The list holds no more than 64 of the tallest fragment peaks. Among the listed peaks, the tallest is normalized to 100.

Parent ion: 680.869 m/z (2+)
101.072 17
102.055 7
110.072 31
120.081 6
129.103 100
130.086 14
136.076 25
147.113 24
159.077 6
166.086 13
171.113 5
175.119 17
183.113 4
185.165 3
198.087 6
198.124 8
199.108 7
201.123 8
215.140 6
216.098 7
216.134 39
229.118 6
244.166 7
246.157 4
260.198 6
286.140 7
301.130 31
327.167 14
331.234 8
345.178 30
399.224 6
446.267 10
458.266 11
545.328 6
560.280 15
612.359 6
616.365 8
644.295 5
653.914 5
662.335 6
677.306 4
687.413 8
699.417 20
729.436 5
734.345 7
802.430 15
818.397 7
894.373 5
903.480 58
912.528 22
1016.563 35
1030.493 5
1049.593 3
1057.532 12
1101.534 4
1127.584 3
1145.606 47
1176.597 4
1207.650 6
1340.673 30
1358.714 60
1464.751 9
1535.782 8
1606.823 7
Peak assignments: 147.113 [y1 +K], 260.198 [y2 +I], 331.234 [y3 +A], 446.267 [y4 +D], 545.328 [y5 +V], 616.365 [y6 +A], 687.413 [y7 +A], 802.430 [y8 +D], 903.480 [y9 +T], 1016.563 [y10 +I], 1145.606 [y11 +E], 216.134 [b2 +SK], 345.178 [b3 +E], 458.266 [b4 +I], 1030.493 [b10], 1101.534 [b11 +A], 129.103 [y1-H2O], 130.086 [y1-NH3], 1127.584 [y11-H2O], 198.124 [b2-H2O], 199.108 [b2-NH3], 327.167 [b3-H2O], 286.140 [int. AVD], 399.224 [int. VDAI], 102.055 [immonium E]
Candidate sequences:
* SKEITDAAVDAIK 99%
Formula: C58H101N15O22; Theoretical neutral mass: 1359.7246 Da; Cleavages seen: 11 of 12; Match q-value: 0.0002; Protein's organism: Trypanosoma brucei; Precursor neutral mass: 1359.723 Da; Residues whose order the peaks leave open: S1-K2

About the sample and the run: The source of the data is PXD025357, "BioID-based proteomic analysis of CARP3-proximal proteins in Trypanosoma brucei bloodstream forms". Origin (species): Trypanosoma brucei. The sample: material: cells; time: bloodstream form. Proteins were proteolysed with trypsin. The spectra were recorded on Q Exactive. Fragment m/z values are singly charged equivalents where a charge could be assigned, and as recorded otherwise.